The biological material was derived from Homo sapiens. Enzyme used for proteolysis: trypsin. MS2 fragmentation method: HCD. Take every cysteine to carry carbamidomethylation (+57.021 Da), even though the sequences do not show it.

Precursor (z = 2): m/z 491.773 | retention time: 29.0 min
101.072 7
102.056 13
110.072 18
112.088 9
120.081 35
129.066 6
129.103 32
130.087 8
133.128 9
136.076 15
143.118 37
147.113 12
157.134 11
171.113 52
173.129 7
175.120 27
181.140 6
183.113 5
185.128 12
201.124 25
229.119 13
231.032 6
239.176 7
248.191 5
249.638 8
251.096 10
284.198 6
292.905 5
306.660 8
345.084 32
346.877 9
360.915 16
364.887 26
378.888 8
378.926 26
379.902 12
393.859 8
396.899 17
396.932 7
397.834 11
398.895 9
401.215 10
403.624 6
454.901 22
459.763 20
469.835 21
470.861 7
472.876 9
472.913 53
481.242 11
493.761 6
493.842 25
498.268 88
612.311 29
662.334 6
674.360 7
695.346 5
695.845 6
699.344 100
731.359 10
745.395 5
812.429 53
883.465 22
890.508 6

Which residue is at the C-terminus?
R (arginine).

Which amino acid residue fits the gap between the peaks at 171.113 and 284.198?
The step is 113.085; leucine or isoleucine (L/I) has residue mass 113.084 and matches it.

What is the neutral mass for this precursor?
981.531 Da; that is (m/z − 1.00728) times 2.

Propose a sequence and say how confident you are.
* VAISNPPQ[Deamidated]R (very strong, 99%)

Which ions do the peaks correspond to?
| m/z | ion |
|---|---|
| 112.088 | Imm-R-NH3 |
| 143.118 | a2 |
| 157.134 | int(AI-CO) |
| 171.113 | b2 |
| 173.129 | int(IS-CO) |
| 175.120 | y1 |
| 183.113 | int(IS-H2O) |
| 185.128 | int(AI) |
| 201.124 | int(IS) |
| 249.638 | y4 2+ |
| 284.198 | b3 |
| 306.660 | y5 2+ |
| 401.215 | y3 |
| 481.242 | y4-NH3 |
| 498.268 | y4 |
| 612.311 | y5 |
| 699.344 | y6 |
| 812.429 | y7 |
| 883.465 | y8 |

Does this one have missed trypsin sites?
There are none.

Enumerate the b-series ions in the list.
b2 and b3.

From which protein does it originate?
Spliceosome associated factor 3, U4/U6 recycling protein (SART3, Q15020), residues 873 to 881.

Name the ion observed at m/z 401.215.
m/z 401.215 is y3: the last 3 residues (PQR), charge 1+.